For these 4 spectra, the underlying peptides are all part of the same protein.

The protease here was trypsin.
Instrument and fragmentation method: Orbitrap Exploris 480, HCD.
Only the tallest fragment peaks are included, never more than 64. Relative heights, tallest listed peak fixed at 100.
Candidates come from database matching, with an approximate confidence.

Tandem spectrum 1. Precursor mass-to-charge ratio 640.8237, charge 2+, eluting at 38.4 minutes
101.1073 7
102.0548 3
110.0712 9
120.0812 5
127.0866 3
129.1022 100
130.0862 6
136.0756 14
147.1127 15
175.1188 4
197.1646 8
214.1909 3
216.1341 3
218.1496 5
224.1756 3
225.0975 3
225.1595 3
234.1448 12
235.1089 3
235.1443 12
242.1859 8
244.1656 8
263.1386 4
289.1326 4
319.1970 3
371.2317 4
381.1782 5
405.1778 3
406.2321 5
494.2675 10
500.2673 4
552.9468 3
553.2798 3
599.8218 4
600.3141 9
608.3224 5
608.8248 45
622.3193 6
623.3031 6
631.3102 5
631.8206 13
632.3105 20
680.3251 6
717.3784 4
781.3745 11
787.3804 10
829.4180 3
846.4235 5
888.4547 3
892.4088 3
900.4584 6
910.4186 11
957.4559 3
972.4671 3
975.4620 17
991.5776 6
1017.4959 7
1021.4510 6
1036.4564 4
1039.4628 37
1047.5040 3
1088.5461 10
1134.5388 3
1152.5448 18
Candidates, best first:
  KIEETADLM(ox)SK 99%
Marked peaks:
m/z 147.1127: y1
m/z 234.1448: y2
m/z 381.1782: y3
m/z 494.2675: y4
m/z 680.3251: y6
m/z 781.3745: y7
m/z 910.4186: y8
m/z 1039.4628: y9
m/z 1152.5448: y10
m/z 242.1859: b2
m/z 371.2317: b3
m/z 500.2673: b4
m/z 787.3804: b7
m/z 900.4584: b8
m/z 1047.5040: b9
m/z 1134.5388: b10
m/z 129.1022: y1-H2O
m/z 130.0862: y1-NH3
m/z 216.1341: y2-H2O
m/z 717.3784: y7-CH4SO
m/z 846.4235: y8-CH4SO
m/z 892.4088: y8-H2O
m/z 975.4620: y9-CH4SO
m/z 1021.4510: y9-H2O
m/z 1088.5461: y10-CH4SO
m/z 224.1756: b2-H2O
m/z 225.1595: b2-NH3
m/z 101.1073: a1
m/z 214.1909: a2
m/z 608.8248: prec-CH4SO(2+)
m/z 631.8206: prec-H2O(2+)
m/z 632.3105: prec-NH3(2+)
m/z 102.0548: immonium E

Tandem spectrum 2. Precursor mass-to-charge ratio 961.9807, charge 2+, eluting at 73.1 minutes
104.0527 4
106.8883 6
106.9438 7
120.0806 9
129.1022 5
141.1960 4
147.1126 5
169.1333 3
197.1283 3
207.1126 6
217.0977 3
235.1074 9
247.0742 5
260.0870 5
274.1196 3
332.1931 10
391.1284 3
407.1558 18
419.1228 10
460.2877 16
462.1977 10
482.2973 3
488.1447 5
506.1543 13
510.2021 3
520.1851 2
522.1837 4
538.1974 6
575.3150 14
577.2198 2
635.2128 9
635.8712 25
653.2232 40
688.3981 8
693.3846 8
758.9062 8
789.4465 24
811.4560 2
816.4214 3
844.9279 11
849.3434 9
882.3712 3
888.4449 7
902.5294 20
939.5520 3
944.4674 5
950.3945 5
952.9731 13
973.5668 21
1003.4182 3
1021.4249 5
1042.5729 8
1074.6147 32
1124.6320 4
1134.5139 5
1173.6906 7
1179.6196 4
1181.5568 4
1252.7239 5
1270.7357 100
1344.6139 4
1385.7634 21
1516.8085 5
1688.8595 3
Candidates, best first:
  FSGDMDPVTALTIDKGQK 99%
Marked peaks:
m/z 147.1126: y1
m/z 332.1931: y3
m/z 460.2877: y4
m/z 575.3150: y5
m/z 688.3981: y6
m/z 789.4465: y7
m/z 902.5294: y8
m/z 973.5668: y9
m/z 1074.6147: y10
m/z 1173.6906: y11
m/z 1270.7357: y12
m/z 635.8712: y12(2+)
m/z 1385.7634: y13
m/z 693.3846: y13(2+)
m/z 1516.8085: y14
m/z 758.9062: y14(2+)
m/z 816.4214: y15(2+)
m/z 1688.8595: y16
m/z 844.9279: y16(2+)
m/z 888.4449: y17(2+)
m/z 235.1074: b2
m/z 407.1558: b4
m/z 538.1974: b5
m/z 653.2232: b6
m/z 849.3434: b8
m/z 950.3945: b9
m/z 1021.4249: b10
m/z 1134.5139: b11
m/z 129.1022: y1-H2O
m/z 1252.7239: y12-H2O
m/z 217.0977: b2-H2O
m/z 274.1196: b3-H2O
m/z 520.1851: b5-H2O
m/z 635.2128: b6-H2O
m/z 1003.4182: b10-H2O
m/z 207.1126: a2
m/z 510.2021: a5
m/z 952.9731: prec-H2O(2+)
m/z 169.1333: internal PV-CO
m/z 197.1283: internal PV
m/z 247.0742: internal DM
m/z 260.0870: internal SGD
m/z 391.1284: internal SGDM
m/z 419.1228: internal GDMD
m/z 482.2973: internal PVTAL
m/z 104.0527: immonium M
m/z 120.0806: immonium F

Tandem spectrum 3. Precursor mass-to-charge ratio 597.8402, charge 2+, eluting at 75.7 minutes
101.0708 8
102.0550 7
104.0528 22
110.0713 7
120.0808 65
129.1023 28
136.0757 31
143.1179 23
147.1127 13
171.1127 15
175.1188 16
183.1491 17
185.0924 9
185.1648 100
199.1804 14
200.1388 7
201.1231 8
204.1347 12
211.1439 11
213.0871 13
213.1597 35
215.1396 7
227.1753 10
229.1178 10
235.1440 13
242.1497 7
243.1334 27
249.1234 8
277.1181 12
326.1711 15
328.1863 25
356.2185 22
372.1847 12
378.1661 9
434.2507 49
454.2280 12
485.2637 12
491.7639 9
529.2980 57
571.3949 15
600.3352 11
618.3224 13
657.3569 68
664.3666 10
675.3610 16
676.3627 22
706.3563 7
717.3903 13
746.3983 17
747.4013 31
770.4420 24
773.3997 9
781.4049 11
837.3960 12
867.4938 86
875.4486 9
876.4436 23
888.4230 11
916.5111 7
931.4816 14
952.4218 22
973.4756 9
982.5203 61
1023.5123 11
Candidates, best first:
  VIDPLGAPLDGK 99%
Marked peaks:
m/z 147.1127: y1
m/z 204.1347: y2
m/z 529.2980: y5
m/z 600.3352: y6
m/z 657.3569: y7
m/z 770.4420: y8
m/z 867.4938: y9
m/z 434.2507: y9(2+)
m/z 982.5203: y10
m/z 491.7639: y10(2+)
m/z 213.1597: b2
m/z 328.1863: b3
m/z 129.1023: y1-H2O
m/z 185.1648: a2
m/z 143.1179: internal LG-CO
m/z 171.1127: internal LG
m/z 183.1491: internal PL-CO
m/z 185.0924: internal DP-CO
m/z 201.1231: internal ID-CO
m/z 211.1439: internal PL
m/z 213.0871: internal DP
m/z 229.1178: internal ID
m/z 242.1497: internal LGA
m/z 326.1711: internal IDP

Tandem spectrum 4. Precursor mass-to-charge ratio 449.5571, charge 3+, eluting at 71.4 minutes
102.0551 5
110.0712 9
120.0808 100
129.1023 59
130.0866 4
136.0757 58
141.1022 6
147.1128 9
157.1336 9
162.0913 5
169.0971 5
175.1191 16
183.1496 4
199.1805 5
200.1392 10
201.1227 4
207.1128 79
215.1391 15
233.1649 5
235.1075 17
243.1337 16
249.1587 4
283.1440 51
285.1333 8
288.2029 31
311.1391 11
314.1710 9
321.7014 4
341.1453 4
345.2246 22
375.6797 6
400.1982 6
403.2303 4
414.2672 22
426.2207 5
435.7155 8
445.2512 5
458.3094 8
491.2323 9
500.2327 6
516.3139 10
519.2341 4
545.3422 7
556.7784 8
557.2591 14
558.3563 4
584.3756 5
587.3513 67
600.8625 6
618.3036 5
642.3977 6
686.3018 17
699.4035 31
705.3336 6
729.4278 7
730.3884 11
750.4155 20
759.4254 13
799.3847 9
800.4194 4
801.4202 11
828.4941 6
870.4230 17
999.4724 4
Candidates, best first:
  SFLEALEMNHR 99%
Marked peaks:
m/z 175.1191: y1
m/z 426.2207: y3
m/z 557.2591: y4
m/z 686.3018: y5
m/z 799.3847: y6
m/z 400.1982: y6(2+)
m/z 870.4230: y7
m/z 435.7155: y7(2+)
m/z 999.4724: y8
m/z 500.2327: y8(2+)
m/z 556.7784: y9(2+)
m/z 235.1075: b2
m/z 491.2323: y8-H2O(2+)
m/z 207.1128: a2
m/z 314.1710: internal LEA
m/z 102.0551: immonium E
m/z 110.0712: immonium H
m/z 120.0808: immonium F
Looks chimeric with: AYFHVSPSIGIR [z=3] - y2 288.2029, y3 345.2246, y4 458.3094, b4 519.2341, y5 545.3422, b5 618.3036, b6 705.3336, y7 729.4278, y8 828.4941

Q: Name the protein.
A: ATP synthase subunit alpha (atpA, A0A6N2U709, Bacteroides intestinalis).

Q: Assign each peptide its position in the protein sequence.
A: VIDPLGAPLDGK (109-120), FSGDMDPVTALTIDKGQK (424-441), SFLEALEMNHR (485-495), KIEETADLMSK (514-524).

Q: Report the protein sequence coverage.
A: Sequence coverage: 52/528 residues, 10%.